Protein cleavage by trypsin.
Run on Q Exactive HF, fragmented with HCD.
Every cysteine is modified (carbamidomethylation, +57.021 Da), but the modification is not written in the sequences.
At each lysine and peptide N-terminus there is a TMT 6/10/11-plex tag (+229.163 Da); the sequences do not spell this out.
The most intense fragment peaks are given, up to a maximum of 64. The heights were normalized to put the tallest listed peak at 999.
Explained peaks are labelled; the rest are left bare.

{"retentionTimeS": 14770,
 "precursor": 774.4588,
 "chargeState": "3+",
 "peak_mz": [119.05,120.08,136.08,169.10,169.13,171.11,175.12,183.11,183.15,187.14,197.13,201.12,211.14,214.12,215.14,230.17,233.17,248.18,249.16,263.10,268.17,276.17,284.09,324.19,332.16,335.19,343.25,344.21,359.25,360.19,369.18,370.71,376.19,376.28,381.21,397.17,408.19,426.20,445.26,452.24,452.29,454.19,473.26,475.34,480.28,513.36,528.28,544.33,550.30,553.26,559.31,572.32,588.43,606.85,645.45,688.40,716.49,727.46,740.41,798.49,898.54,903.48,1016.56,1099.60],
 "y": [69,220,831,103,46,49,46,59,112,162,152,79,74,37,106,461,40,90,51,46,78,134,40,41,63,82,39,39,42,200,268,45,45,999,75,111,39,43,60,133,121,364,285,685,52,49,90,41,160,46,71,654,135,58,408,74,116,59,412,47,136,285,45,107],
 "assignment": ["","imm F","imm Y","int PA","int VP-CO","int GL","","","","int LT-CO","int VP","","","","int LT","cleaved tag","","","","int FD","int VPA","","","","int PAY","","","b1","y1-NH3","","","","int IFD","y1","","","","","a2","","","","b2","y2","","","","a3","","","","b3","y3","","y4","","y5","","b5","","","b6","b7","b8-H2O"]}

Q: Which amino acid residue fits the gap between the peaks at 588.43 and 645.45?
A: The separation is 57.02, consistent with glycine (G) at residue mass 57.02.

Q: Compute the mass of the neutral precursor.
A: Result 2320.355 Da; calc: (m/z − 1.00728) × 3.

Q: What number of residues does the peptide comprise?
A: The peptide is 17 residues long.

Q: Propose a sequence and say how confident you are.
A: NEVPAYLTIFDIAGLVK
Confidence in the match: firm
Runners-up: none in contention

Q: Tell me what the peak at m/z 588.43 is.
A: The peak at m/z 588.43 is assigned to y3, which represents the last 3 residues (LVK), charge 1+.

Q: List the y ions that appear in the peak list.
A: y1, y2, y3, y4 and y5.

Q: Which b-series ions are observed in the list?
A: b1, b2, b3, b5, b6 and b7.

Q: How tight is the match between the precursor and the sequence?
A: The computed m/z is 774.4555; the error is therefore +4.2 ppm.